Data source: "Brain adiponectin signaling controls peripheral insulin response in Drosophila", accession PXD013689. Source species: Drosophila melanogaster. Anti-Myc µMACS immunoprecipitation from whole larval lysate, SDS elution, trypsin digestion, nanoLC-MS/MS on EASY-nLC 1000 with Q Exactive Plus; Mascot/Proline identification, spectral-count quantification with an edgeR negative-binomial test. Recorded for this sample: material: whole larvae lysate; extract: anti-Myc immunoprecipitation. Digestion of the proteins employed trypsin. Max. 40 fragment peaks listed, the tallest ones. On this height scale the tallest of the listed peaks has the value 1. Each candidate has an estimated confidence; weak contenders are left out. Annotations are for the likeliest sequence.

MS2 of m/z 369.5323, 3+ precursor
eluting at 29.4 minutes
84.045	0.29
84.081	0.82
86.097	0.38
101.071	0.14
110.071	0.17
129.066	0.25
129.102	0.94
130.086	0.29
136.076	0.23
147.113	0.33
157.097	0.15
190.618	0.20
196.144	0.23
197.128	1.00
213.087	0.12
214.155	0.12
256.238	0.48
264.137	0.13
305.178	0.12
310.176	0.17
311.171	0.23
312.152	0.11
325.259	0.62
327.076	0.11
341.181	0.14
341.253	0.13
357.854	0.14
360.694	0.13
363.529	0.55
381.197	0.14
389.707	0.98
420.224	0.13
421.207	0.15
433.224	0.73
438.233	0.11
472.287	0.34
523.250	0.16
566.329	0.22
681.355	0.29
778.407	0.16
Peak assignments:
147.113: y1
310.176: y2
438.233: y3
566.329: y4
681.355: y5
341.181: y5^2
778.407: y6
389.707: y6^2
433.224: y7^2
129.102: y1-18
130.086: y1-17
420.224: y3-18
421.207: y3-17
381.197: y6-17^2
311.171: b3-18
312.152: b3-17
523.250: b5-18
101.071: a1
214.155: a2
363.529: precursor-18^3
213.087: internal-PD
84.045: imm(Q-17)
84.081: imm(K-17)
86.097: imm(L/I)
136.076: imm(Y)
Shortlist:
1. QISPDKQYK (prob. 99%)
Mods: none
Elemental formula: C49H79N13O16
Monoisotopic mass: 1105.5768 Da
Share of listed intensity explained: 65%
Backbone bonds with an ion: 7 of 8
Protein match: ADP,ATP carrier protein (sesB, Q26365)
Precursor neutral mass: 1105.575 Da